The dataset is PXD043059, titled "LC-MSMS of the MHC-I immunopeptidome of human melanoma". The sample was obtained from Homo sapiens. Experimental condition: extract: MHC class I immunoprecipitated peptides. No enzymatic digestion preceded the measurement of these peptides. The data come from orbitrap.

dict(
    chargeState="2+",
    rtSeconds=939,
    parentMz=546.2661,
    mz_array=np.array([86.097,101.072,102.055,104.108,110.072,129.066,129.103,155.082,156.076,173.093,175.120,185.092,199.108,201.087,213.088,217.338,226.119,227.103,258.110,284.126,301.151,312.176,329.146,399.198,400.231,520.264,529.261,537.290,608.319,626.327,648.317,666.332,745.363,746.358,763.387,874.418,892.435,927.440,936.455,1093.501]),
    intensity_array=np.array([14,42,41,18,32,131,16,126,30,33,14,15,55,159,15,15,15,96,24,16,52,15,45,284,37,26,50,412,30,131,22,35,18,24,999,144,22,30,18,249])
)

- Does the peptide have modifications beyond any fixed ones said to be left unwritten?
  No reportable modification.

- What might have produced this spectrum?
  {"GAAEPEPQRH": "secure, 99%"}

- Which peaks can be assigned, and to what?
  y1 at 156.076, y2 at 312.176, y4 at 537.290, y5 at 666.332, y6 at 763.387, y7 at 892.435, b2 at 129.066, b4 at 329.146, b9 at 936.455, y4-NH3 at 520.264, y5-H2O at 648.317, y6-NH3 at 746.358, y7-H2O at 874.418, a2 at 101.072, a4 at 301.151, internal AE-CO at 173.093, internal EP-CO at 199.108, internal AE at 201.087, internal PQ at 226.119, internal EP at 227.103, internal PEPQR at 608.319, imm. E at 102.055, imm. H at 110.072